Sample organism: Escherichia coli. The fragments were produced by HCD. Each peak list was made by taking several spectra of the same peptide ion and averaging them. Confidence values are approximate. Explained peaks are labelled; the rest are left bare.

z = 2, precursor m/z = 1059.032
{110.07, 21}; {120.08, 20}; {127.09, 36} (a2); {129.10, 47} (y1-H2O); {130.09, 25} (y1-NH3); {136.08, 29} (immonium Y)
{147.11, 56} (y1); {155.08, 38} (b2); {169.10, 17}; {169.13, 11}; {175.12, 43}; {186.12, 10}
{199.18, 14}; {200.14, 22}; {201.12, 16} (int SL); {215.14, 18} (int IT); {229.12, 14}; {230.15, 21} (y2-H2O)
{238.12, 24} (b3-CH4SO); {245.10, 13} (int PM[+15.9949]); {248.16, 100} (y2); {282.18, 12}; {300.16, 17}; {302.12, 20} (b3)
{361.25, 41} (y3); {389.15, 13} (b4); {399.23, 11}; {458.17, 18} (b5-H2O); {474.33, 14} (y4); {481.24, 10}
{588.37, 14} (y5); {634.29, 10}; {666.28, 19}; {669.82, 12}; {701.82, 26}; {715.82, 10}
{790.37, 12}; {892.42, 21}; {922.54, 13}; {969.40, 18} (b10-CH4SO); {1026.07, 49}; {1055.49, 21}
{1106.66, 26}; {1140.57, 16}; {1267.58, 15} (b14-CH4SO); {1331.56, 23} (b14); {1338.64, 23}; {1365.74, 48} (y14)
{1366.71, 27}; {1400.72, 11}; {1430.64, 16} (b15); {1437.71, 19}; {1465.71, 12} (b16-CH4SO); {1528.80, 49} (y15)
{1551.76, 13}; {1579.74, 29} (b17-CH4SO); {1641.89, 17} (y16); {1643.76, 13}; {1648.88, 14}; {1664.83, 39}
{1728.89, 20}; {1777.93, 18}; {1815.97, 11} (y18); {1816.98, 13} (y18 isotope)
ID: GPM[+15.9949]SSLYGSDALGGVVNIITK plus a sodium ion in place of a proton (+21.982 Da), site not determined
Reliability: almost certain, 99%
Protein's organism: Escherichia coli